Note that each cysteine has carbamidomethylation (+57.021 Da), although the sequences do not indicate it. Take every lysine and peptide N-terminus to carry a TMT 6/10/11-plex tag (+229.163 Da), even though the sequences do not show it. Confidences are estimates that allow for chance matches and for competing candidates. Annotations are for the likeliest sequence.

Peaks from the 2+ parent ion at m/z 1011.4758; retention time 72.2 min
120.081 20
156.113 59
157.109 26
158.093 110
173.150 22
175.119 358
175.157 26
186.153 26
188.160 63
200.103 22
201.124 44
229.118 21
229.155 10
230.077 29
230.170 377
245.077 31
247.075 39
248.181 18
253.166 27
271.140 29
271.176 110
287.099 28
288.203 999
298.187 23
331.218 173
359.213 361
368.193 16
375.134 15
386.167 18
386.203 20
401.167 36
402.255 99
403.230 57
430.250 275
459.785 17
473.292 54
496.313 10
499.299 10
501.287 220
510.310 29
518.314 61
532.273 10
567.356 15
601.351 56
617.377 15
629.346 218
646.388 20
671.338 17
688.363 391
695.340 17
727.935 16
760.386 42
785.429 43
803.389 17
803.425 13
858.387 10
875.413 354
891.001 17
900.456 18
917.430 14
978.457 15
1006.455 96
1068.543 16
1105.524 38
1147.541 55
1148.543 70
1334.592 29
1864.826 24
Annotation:
  175.119 y1 +R
  288.203 y2 +L
  403.230 y3 +D
  532.273 y4 +E
  688.363 y6 +GV
  803.389 y7 +D
  917.430 y8 +N
  1147.541 y10 +MV
  359.213 b1 +E
  430.250 b2 +A
  501.287 b3 +A
  629.346 b4 +Q
  760.386 b5 +M
  875.413 b6 +D
  1006.455 b7 +M
  1105.524 b8 +V
  1334.592 b10 +ND
  157.109 y1-H2O
  158.093 y1-NH3
  271.176 y2-NH3
  386.203 y3-NH3
  671.338 y6-NH3
  858.387 b6-NH3
  331.218 a1
  402.255 a2
  473.292 a3
  601.351 a4
  978.457 a7
  200.103 internal AQ
  201.124 internal VE-CO
  229.118 internal VE
  230.077 internal ND
  245.077 internal ED
  247.075 internal MD
  271.140 internal AAQ
  287.099 internal NDG
  375.134 internal QMD
  386.167 internal VNDG
  401.167 internal DGVE
  230.170 intact tag
  1148.543 y10 iso1
ID: EAAQMDMVNDGVEDLR - confident
Molecular formula: C79[13C]4H137N22[15N]O31S2
Theoretical neutral mass: 2020.9397 Da
Precursor error: -1.3 ppm
Share of listed intensity explained: 88%
Bonds covered: 14 of 15
From protein: Glutathione S-transferase P 1 (Gstp1, P19157)
Residues: 86-101
Taxon: Mus musculus
Precursor neutral mass: 2020.937 Da
Stretches of unproven order: G11-V12

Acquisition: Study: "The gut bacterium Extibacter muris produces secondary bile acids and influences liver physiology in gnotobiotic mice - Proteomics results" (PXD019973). Organism of origin: Mus musculus. Sample conditions: material: liver. The peptides result from digestion with trypsin. Instrument for these spectra: Q Exactive HF.